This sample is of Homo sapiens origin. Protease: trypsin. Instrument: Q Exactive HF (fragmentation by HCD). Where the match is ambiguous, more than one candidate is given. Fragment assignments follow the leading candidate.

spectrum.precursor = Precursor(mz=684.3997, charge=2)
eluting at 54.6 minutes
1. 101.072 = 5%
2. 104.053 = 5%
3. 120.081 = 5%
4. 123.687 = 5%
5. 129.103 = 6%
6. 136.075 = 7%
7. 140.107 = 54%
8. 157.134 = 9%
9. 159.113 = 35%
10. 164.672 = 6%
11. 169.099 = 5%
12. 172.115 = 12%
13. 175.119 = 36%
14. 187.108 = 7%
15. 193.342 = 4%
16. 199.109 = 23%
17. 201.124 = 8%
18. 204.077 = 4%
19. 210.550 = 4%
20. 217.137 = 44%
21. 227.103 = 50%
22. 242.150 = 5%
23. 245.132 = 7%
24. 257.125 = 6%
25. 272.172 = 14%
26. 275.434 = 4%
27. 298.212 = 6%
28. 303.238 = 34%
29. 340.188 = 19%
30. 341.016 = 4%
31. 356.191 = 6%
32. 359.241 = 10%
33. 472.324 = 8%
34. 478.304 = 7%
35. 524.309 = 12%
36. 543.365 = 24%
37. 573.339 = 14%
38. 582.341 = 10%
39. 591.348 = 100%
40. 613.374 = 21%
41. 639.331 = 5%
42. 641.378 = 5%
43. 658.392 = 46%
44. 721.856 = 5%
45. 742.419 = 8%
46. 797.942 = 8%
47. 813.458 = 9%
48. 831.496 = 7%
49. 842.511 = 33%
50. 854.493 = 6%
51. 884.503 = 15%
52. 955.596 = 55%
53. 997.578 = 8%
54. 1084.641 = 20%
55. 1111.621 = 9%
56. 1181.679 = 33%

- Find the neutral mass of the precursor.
  Using (m/z − 1.00728) × 2, the mass is 1366.785 Da.

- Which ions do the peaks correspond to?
  y1 +R 175.119, y2 +K[+56.0262] 359.241, y3 +L 472.324, y4 +A 543.365, y5 +D 658.392, y6 +K[+56.0262] 842.511, y7 +L 955.596, y7^2 478.304, y8 +E 1084.641, y9 +P 1181.679, y9^2 591.348, b2 +SV 187.108, y9-H2O^2 582.341, b2-H2O 169.099, a2 159.113, int. PE-CO 199.109, int. PE 227.103, int. LK[+56.0262] 298.212, int. PEL 340.188, int. PELK[+56.0262] 524.309

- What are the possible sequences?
  - SVPELK[+56.0262]DALK[+56.0262]R (90%)

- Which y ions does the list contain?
  y1, y2, y3, y4, y5, y6, y7, y8 and y9.

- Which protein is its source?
  Ubiquitin carboxyl-terminal hydrolase 14 (USP14, P54578), residues 125 to 135.

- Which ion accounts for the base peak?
  The peak at m/z 591.348 comes from y9^2, that is, the last 9 residues (PELKDALKR), charge 2+.